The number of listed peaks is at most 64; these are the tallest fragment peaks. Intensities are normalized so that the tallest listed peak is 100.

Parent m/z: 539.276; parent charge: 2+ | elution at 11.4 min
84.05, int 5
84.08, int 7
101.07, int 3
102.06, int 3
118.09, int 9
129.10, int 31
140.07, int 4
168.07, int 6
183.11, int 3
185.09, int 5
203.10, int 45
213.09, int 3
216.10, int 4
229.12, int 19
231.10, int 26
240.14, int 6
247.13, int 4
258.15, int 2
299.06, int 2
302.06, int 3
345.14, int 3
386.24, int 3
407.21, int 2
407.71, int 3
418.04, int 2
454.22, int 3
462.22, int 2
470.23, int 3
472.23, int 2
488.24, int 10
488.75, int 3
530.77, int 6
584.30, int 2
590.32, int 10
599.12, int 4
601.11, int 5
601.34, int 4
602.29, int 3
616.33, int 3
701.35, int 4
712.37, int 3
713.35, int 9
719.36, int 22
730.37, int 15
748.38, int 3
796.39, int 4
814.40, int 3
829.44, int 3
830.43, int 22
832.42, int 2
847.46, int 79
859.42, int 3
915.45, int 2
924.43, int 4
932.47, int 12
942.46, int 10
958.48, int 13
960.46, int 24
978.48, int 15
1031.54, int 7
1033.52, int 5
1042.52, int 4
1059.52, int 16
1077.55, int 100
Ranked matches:
- TEKEKSQEV - 99%
Molecular formula: C44H76N12O19
Source protein: Cyclin-dependent kinase 12 (CDK12, Q9NYV4)
Residues: 128-136
Marked peaks:
y1	118.09
y2	247.13
y4	462.22
y5	590.32
y6	719.36
y7	847.46
y8²⁺	488.75
b2	231.10
b4	488.24
b5	616.33
b8	960.46
y2-H2O	229.12
y6-H2O	701.35
y7-H2O	829.44
y7-NH3	830.43
y8-H2O	958.48
b2-H2O	213.09
b4-H2O	470.23
b7-NH3	814.40
b7-H2O²⁺	407.21
b7-NH3²⁺	407.71
b8-H2O	942.46
b8-NH3²⁺	472.23
a2	203.10
a8	932.47
parent-NH3²⁺	530.77
parent	1077.55
internal-SQ	216.10
internal-EK-H2O	240.14
internal-EK	258.15
internal-SQE	345.14
internal-KEK	386.24
E-H2O immonium	84.05
K-NH3 immonium	84.08
Q immonium	101.07
E immonium	102.06

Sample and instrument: This sample is of Homo sapiens origin. The sample: extract: MHC class I immunoprecipitated peptides. The experiment did not involve protease digestion of the sample. MS/MS acquired on orbitrap.